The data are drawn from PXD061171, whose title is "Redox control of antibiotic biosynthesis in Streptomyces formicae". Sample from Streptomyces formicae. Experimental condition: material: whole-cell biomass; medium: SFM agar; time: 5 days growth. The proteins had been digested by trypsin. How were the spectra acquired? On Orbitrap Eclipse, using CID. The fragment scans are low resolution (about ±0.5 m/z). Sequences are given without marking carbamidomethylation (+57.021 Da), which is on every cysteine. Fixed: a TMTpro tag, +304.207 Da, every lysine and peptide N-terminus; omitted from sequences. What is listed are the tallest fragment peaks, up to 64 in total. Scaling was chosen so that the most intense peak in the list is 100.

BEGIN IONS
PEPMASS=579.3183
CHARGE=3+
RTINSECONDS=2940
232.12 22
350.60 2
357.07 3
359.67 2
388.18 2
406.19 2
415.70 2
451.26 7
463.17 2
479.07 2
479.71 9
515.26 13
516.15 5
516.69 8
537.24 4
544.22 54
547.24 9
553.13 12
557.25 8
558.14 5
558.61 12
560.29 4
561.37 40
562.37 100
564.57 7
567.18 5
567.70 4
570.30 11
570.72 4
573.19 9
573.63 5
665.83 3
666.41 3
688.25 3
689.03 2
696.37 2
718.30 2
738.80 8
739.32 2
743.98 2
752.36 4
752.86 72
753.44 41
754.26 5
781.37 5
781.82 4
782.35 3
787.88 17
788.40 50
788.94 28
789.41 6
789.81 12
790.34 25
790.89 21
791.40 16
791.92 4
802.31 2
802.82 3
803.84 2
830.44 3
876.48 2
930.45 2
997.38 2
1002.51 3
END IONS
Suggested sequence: TGPGTASFRPVEGR (prob. 99%)
Modifications: only the fixed ones; Calculated mass: 1734.9338 Da; Matched intensity: 16%; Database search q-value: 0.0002; Order not shown by the fragments: P3-T5, A6-S7, F8-R9, P10-E12
Fragment annotation: 752.86 b12(2+) | 232.12 y2 | 557.25 y5 | 781.37 b13(2+) | 665.83 y13(2+) | 718.30 b5 | 463.17 b2 | 696.37 y6-NH3 | 406.19 b1 | 876.48 b7